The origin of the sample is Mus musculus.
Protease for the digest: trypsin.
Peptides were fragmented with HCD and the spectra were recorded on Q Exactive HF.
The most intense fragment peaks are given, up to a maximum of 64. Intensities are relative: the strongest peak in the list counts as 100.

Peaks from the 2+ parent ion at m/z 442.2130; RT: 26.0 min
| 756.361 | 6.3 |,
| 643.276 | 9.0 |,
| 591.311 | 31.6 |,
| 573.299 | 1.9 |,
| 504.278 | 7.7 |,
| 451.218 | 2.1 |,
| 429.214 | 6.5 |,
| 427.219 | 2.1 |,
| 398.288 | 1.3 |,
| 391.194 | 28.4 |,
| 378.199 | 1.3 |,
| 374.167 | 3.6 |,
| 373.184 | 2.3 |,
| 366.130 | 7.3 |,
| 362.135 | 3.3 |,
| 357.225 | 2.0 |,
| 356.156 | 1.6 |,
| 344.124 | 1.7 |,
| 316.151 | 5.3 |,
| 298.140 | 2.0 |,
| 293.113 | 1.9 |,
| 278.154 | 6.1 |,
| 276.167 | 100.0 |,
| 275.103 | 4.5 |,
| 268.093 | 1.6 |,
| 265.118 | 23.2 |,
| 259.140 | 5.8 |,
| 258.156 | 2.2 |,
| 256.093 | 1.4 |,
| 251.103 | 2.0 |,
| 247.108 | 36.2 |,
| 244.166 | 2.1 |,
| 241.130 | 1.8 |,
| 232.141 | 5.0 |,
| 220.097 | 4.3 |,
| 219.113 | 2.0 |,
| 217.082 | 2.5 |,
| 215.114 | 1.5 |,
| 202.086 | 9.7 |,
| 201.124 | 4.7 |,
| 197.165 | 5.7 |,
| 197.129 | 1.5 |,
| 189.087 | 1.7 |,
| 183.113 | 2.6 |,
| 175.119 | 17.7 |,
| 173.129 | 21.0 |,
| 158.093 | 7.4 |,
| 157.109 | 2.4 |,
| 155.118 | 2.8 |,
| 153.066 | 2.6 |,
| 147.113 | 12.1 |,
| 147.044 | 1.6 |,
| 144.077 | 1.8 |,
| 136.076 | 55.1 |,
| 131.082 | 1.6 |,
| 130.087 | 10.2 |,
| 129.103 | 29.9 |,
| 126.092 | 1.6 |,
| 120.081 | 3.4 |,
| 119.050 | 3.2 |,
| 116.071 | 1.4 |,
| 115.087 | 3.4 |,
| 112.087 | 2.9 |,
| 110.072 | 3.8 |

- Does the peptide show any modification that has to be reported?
  Negative.

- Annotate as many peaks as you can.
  {"175.119": "y1", "276.167": "y2", "391.194": "y3", "504.278": "y4", "591.311": "y5", "293.113": "b2", "157.109": "y1-18", "158.093": "y1-17", "258.156": "y2-18", "259.140": "y2-17", "373.184": "y3-18", "374.167": "y3-17", "573.299": "y5-18", "275.103": "b2-18", "362.135": "b3-18", "265.118": "a2", "173.129": "internal-SL-28", "183.113": "internal-SL-18", "189.087": "internal-DT-28", "201.124": "internal-SL", "217.082": "internal-DT", "251.103": "internal-YS", "298.140": "internal-SLD-18", "316.151": "internal-SLD", "112.087": "immonium R-17", "136.076": "immonium Y"}

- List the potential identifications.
  EYSLDTR
Match confidence: 0.99

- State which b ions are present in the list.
  b2.

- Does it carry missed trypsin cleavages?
  No site was missed.